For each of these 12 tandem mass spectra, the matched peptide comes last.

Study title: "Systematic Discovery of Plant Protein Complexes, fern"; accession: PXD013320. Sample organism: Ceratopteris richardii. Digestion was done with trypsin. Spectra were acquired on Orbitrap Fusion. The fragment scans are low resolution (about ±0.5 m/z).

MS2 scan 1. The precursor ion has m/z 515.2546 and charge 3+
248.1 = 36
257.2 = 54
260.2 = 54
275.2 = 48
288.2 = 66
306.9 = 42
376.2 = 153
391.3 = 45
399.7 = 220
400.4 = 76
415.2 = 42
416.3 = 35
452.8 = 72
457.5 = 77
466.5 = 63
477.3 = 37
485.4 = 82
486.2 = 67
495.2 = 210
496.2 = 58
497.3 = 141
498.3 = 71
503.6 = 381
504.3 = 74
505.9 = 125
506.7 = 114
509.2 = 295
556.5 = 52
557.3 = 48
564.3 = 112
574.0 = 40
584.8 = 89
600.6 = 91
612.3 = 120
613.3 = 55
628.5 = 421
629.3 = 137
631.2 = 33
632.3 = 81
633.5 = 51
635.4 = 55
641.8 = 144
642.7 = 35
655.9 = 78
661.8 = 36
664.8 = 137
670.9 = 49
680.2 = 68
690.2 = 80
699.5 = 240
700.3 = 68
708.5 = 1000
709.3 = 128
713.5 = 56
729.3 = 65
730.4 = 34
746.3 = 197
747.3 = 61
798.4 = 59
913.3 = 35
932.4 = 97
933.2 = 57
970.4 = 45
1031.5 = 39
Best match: KSESAAGDWVHTAGK
Probability: 0.99
Error: -0.5 ppm | Matched intensity: 49% | Bonds covered: 10 of 14 | Precursor neutral mass: 1542.742 Da
Assignments: y3 at 275.2, y4 at 376.2, y6 at 612.3, y7 at 798.4, y7++ at 399.7, y9 at 970.4, y12++ at 600.6, y13++ at 664.8, y14++ at 708.5, b8 at 746.3, b9 at 932.4, b10 at 1031.5, b11++ at 584.8, b12++ at 635.4, b13++ at 670.9, y5-H2O at 495.2, b8-NH3 at 729.3, b14++ or y14-H2O++ at 699.5, prec-H2O+++ at 509.2, b8-NH3 isotope at 730.4, b8 isotope at 747.3, b9 isotope at 933.2

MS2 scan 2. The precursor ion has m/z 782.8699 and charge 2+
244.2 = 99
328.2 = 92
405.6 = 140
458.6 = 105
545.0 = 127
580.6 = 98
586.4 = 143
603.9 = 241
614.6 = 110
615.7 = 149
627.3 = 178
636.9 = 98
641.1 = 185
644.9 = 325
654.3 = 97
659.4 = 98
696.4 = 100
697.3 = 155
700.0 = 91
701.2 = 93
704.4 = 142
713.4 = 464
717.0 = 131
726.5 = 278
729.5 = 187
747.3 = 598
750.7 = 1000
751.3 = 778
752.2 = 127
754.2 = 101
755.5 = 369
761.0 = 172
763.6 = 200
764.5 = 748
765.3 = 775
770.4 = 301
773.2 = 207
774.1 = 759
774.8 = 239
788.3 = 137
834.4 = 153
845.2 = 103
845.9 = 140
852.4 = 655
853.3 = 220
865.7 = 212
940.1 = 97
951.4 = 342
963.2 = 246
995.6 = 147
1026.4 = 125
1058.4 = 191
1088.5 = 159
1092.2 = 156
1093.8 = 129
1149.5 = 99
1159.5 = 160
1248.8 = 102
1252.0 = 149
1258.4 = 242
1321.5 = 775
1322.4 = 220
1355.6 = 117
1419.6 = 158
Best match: IYEAHVGM(+15.99)SSTEPK
Probability: 0.99
Error: +0.9 ppm | Matched intensity: 32% | Bonds covered: 8 of 13 | Precursor neutral mass: 1563.725 Da
Assignments: y2 at 244.2, y8 at 852.4, y9 at 951.4, y10 at 1088.5, y10++ at 545.0, y11 at 1159.5, y12++ at 644.9, y13++ at 726.5, b6 at 713.4, b7 at 770.4, b12 at 1321.5, y8-H2O at 834.4, prec-H2O++ at 774.1, y8 isotope at 853.3, b12 isotope at 1322.4

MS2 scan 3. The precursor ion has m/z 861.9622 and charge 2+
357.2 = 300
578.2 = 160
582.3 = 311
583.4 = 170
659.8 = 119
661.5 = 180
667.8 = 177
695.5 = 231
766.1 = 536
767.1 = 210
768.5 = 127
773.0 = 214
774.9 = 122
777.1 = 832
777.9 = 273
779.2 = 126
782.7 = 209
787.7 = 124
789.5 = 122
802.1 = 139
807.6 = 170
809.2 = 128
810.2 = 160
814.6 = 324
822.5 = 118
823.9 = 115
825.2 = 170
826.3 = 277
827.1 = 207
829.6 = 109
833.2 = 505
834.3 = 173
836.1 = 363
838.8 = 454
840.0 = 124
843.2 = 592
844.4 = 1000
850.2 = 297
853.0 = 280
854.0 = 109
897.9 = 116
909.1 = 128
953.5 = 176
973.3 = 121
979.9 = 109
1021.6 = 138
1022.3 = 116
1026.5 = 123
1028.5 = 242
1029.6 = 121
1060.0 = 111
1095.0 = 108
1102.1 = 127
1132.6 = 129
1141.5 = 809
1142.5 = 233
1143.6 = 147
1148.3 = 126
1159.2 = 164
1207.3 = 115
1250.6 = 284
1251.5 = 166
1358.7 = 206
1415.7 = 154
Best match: LGHGNSSDLFIPQPIK
Probability: 0.90
Error: -0.1 ppm | Matched intensity: 25% | Bonds covered: 6 of 15 | Precursor neutral mass: 1721.910 Da
Assignments: y3 at 357.2, y5 at 582.3, y6 at 695.5, y12 at 1358.7, y13 at 1415.7, y14++ at 777.1, b10 at 1028.5, b11 at 1141.5, prec-H2O++ at 853.0, b10 isotope at 1029.6, b11 isotope at 1142.5

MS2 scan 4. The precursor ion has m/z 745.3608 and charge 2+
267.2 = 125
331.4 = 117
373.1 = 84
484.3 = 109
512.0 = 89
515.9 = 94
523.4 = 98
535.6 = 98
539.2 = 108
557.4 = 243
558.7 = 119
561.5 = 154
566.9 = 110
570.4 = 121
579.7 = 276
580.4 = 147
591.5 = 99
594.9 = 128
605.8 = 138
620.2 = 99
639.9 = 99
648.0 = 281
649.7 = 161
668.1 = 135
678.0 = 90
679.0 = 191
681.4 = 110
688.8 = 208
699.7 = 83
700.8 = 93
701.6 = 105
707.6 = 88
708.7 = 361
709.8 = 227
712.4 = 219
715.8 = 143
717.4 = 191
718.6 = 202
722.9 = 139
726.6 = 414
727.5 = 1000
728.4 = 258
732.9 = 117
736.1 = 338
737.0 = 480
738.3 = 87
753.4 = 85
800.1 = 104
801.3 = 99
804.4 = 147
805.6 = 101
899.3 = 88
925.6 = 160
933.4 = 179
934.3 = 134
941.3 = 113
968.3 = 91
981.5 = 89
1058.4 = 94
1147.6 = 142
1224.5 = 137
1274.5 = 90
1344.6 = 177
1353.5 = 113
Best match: VGSVDVEDQETGVR
Probability: 0.99
Error: +1.0 ppm | Matched intensity: 16% | Bonds covered: 6 of 13 | Precursor neutral mass: 1488.707 Da
Assignments: y3 at 331.4, y5 at 561.5, y7 at 804.4, y8 at 933.4, y10 at 1147.6, b6 at 557.4, b10 at 1058.4, b6-H2O at 539.2, prec-H2O++ at 736.1, y8 isotope at 934.3

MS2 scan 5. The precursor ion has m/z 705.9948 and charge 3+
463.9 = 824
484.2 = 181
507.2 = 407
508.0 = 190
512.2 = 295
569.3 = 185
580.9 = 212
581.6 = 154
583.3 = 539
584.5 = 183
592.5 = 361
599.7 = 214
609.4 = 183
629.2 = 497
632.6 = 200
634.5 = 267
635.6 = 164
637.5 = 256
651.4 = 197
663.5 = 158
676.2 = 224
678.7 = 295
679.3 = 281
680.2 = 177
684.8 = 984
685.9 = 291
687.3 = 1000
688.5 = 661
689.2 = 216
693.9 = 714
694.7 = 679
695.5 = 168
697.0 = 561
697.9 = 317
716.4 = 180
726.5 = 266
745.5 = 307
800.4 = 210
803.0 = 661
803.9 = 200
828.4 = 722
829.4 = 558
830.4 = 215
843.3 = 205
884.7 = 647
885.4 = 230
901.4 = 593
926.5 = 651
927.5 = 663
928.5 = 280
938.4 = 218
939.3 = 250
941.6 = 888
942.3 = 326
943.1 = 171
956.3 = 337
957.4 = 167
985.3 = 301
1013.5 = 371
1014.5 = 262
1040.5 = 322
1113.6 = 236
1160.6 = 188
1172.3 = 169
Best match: M(+15.99)SNYDTDIFSPIFDGIHK
Probability: 0.99
Error: +0.3 ppm | Matched intensity: 35% | Bonds covered: 10 of 17 | Precursor neutral mass: 2114.963 Da
Assignments: y5 at 569.3, y6 at 716.4, y8 at 926.5, y9 at 1013.5, y9++ at 507.2, y10 at 1160.6, y10++ at 580.9, y11++ at 637.5, y13++ at 745.5, y14++ at 803.0, y15++ at 884.7, y16++ at 941.6, b4 at 512.2, b7 at 843.3, b8 at 956.3, b8-H2O at 938.4, b8-NH3 at 939.3, a4 at 484.2, y12+++ or y8++ at 463.9, y17++ or b17++ at 985.3, b8 isotope at 957.4, y9 isotope at 1014.5

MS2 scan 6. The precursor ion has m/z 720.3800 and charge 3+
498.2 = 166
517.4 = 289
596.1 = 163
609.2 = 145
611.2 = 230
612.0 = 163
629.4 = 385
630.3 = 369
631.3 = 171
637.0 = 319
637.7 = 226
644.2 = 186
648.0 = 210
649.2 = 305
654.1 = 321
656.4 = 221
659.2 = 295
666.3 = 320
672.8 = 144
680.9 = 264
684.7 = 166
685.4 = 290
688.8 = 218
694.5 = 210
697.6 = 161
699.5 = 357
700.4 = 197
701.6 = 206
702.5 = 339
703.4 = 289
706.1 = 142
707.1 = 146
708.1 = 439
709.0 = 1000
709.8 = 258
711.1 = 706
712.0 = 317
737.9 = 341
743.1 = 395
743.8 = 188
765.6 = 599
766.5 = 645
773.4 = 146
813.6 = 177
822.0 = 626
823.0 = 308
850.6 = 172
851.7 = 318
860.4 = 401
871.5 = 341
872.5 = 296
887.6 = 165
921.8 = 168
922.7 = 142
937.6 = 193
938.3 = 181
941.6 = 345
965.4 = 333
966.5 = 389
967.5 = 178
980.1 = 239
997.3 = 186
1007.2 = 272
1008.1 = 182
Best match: EAPAFIDQGTEQEILVTGIK
Probability: 0.90
Error: +1.1 ppm | Matched intensity: 15% | Bonds covered: 4 of 19 | Precursor neutral mass: 2158.118 Da
Assignments: y5 at 517.4, y18++ at 980.1, b6 at 629.4, b15++ at 822.0, b16++ at 871.5, b12++ or y12++ at 644.2, b14++ or y14++ at 765.6

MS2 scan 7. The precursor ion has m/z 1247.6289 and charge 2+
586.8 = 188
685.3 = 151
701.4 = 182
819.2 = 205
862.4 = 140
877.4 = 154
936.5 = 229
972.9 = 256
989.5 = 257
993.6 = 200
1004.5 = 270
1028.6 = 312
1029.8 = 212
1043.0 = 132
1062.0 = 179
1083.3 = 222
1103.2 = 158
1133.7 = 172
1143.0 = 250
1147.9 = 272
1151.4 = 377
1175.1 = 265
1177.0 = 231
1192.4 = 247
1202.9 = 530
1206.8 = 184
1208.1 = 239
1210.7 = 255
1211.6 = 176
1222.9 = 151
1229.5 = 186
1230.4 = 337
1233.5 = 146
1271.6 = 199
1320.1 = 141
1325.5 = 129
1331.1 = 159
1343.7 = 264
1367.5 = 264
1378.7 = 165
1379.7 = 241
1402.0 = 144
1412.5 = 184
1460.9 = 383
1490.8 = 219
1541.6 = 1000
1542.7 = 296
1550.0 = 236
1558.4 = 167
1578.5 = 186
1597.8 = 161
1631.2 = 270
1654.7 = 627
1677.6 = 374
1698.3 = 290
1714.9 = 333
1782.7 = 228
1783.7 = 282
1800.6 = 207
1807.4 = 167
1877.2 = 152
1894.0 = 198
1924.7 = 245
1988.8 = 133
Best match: AAVIQTQQIYQVFWEAMADPGK
Probability: 0.90
Error: +2.8 ppm | Matched intensity: 25% | Bonds covered: 5 of 21 | Precursor neutral mass: 2493.243 Da
Assignments: y9 at 1004.5, y10 at 1151.4, y13 at 1541.6, y14 at 1654.7, y15 at 1782.7, b12 at 1343.7, b13 at 1490.8, y11-NH3 at 1233.5, b9-NH3 at 936.5, y13 isotope at 1542.7, y15 isotope at 1783.7

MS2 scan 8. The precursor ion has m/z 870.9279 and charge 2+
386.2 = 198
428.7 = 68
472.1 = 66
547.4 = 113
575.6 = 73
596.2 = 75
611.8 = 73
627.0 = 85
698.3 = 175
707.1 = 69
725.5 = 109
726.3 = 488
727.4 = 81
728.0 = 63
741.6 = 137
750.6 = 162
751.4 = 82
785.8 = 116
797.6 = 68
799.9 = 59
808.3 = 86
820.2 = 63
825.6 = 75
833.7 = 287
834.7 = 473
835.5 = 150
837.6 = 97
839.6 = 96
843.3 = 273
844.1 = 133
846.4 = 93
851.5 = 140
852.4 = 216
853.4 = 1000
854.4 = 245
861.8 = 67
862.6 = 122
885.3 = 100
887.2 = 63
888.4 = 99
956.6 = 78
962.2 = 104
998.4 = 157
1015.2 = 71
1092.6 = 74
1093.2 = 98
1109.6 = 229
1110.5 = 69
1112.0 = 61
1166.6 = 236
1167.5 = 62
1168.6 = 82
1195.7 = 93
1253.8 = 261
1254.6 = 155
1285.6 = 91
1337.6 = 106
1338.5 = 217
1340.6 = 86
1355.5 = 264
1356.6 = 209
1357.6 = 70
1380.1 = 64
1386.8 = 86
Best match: GNASGTSGPGTQPTAAPAAK
Probability: 0.90
Error: -1.5 ppm | Matched intensity: 30% | Bonds covered: 5 of 19 | Precursor neutral mass: 1739.841 Da
Assignments: y4 at 386.2, y8 at 726.3, y12 at 1109.6, y13 at 1166.6, y14 at 1253.8, b16 at 1355.5, y12-NH3 at 1092.6, b12-NH3 at 998.4, b14-H2O at 1195.7, b16-NH3 at 1338.5, b16-H2O or y15-NH3 at 1337.6, prec-H2O++ at 861.8, y8 isotope at 727.4, y12 isotope at 1110.5, y13 isotope at 1167.5, b16 isotope at 1356.6

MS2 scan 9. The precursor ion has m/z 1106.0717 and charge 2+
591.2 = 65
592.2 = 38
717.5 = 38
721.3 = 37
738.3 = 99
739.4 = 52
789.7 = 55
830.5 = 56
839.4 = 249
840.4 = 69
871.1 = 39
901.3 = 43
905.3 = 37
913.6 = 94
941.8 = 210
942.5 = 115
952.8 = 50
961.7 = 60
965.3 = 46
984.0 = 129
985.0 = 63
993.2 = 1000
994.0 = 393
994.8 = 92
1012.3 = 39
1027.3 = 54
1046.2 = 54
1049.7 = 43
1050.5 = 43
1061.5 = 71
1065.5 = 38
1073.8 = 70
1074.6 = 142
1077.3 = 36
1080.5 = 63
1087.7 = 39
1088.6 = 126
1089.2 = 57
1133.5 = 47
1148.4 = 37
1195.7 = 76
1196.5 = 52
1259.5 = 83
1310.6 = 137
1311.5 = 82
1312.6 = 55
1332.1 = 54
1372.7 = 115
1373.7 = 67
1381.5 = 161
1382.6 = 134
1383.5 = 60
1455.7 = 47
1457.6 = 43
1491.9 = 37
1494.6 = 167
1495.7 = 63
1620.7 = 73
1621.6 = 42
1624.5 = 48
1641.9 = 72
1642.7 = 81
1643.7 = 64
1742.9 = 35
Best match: LLPFVM(+15.99)LADDQITFANSATK
Probability: 0.99
Error: -0.2 ppm | Matched intensity: 58% | Bonds covered: 13 of 19 | Precursor neutral mass: 2210.129 Da
Assignments: y6 at 591.2, y7 at 738.3, y8 at 839.4, y10 at 1080.5, y11 at 1195.7, y12 at 1310.6, y13 at 1381.5, y14 at 1494.6, y15 at 1641.9, y16++ at 871.1, y18++ at 993.2, y19++ at 1049.7, b6 at 717.5, b7 at 830.5, b8 at 901.3, b11 at 1259.5, b12 at 1372.7, b14 at 1620.7, y7-NH3 at 721.3, y18-H2O++ at 984.0, b13-H2O at 1455.7, y7 isotope at 739.4, y8 isotope at 840.4, y11 isotope at 1196.5, y12 isotope at 1311.5, b12 isotope at 1373.7, y13 isotope at 1382.6, y14 isotope at 1495.7, b14 isotope at 1621.6, y15 isotope at 1642.7

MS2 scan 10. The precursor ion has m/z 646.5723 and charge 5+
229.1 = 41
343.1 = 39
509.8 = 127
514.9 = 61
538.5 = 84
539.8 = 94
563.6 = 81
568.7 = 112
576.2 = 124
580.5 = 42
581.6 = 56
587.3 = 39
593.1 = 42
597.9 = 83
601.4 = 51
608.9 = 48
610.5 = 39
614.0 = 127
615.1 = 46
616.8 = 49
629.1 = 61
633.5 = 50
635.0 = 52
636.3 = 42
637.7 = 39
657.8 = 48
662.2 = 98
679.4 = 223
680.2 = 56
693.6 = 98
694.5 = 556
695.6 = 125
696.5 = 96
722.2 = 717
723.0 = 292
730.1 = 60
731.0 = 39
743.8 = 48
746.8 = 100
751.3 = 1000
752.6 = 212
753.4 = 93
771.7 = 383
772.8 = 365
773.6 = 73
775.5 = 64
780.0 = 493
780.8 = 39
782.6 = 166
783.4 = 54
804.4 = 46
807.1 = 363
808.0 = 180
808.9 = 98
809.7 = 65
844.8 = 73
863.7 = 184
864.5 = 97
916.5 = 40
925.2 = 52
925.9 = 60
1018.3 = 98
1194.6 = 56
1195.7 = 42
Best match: LDNLEATRPAIPVLLAVGAVHQHLIQNGLR
Probability: 0.90
Error: -0.1 ppm | Matched intensity: 36% | Bonds covered: 11 of 29 | Precursor neutral mass: 3227.825 Da
Assignments: y5 at 587.3, y9++ at 539.8, y12++ at 693.6, y13++ at 722.2, y14++ at 771.7, y15++ at 807.1, y15+++ at 538.5, y16++ at 863.7, y16+++ at 576.2, y17+++ at 614.0, y19++ at 1018.3, y19+++ at 679.4, b2 at 229.1, b3 at 343.1, b11 at 1194.6, b11++ at 597.9, b14++ at 752.6, b16++ at 844.8, b11 isotope at 1195.7

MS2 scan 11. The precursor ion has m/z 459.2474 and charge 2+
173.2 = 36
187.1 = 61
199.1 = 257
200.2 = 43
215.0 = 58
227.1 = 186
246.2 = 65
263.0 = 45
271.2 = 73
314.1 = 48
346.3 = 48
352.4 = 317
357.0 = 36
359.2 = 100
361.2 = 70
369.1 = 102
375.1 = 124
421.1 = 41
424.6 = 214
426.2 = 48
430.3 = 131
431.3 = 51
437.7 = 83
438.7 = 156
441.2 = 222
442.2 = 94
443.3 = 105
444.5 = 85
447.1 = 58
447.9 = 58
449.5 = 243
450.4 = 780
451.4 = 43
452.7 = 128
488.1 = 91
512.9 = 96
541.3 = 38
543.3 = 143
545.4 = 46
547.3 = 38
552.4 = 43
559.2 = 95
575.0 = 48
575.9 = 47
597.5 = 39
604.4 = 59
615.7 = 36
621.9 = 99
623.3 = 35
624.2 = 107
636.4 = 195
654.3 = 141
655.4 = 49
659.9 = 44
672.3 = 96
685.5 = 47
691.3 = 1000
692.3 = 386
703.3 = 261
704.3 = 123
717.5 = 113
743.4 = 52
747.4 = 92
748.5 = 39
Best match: DVC(+57.02)LALAR
Probability: 0.99
Error: +0.2 ppm | Matched intensity: 36% | Bonds covered: 6 of 7 | Precursor neutral mass: 916.480 Da
Assignments: y2 at 246.2, y3 at 359.2, y4 at 430.3, y5 at 543.3, y6 at 703.3, y6++ at 352.4, b2 at 215.0, b3 at 375.1, b4 at 488.1, b5 at 559.2, b6 at 672.3, b7 at 743.4, b3-H2O at 357.0, b5-H2O at 541.3, b6-H2O at 654.3, a2 at 187.1, prec-H2O++ at 450.4, y4 isotope at 431.3, b6-H2O isotope at 655.4, y6 isotope at 704.3

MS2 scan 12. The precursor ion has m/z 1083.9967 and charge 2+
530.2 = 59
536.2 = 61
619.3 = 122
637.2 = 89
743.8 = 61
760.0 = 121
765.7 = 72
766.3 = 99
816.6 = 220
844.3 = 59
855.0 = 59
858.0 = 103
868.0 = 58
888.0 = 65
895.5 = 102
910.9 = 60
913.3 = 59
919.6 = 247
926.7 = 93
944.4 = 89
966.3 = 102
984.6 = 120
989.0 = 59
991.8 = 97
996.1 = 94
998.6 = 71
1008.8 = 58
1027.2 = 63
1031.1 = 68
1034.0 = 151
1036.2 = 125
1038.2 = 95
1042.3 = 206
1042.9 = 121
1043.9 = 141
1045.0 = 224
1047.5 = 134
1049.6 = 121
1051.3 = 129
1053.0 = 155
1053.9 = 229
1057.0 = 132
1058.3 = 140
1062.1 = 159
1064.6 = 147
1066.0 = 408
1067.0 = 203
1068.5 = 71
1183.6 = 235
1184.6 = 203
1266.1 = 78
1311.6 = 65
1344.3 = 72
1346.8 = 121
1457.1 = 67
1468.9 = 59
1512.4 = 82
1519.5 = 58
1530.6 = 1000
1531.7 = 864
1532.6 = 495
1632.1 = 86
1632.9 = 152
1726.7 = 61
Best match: YDADATPSYGQDTLEVFFK
Probability: 0.90
Error: -0.2 ppm | Matched intensity: 35% | Bonds covered: 6 of 18 | Precursor neutral mass: 2165.979 Da
Assignments: y8 at 998.6, y10 at 1183.6, y11 at 1346.8, y13 at 1530.6, y14++ at 816.6, b5 at 536.2, b6 at 637.2, b9 at 984.6, b16 at 1726.7, b6-H2O at 619.3, b9-H2O at 966.3, y10 isotope at 1184.6, y13 isotope at 1531.7